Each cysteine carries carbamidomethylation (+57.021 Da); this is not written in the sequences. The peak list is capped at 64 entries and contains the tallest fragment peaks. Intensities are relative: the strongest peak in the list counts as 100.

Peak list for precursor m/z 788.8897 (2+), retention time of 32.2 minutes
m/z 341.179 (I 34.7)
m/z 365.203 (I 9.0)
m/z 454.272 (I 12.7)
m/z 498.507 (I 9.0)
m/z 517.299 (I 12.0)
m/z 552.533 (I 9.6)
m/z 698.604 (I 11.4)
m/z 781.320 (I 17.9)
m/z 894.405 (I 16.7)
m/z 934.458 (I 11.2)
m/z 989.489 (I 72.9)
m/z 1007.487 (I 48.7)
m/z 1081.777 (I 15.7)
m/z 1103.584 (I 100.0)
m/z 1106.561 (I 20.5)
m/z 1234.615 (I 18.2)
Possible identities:
1. ENVQVLLTDSSDEK (90%)
Theoretical neutral mass: 1575.7628 Da
Explained intensity: 29%
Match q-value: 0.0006
Neutral mass: 1575.765 Da
Order not shown by the fragments: E1-V3, T8-K14
Interpreted peaks: 781.320 y7 | 894.405 y8 | 1007.487 y9 | 1106.561 y10 | 1234.615 y11

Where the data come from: The sample comes from Arabidopsis thaliana. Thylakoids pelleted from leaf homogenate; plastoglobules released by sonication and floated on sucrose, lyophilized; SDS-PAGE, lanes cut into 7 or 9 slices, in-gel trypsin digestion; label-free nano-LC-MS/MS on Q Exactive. Recorded for this sample: strain: Col-0; time: 2.5 weeks growth; medium: soil, 16 hour photoperiod. The proteins were cleaved with trypsin. MS instrument: Q Exactive.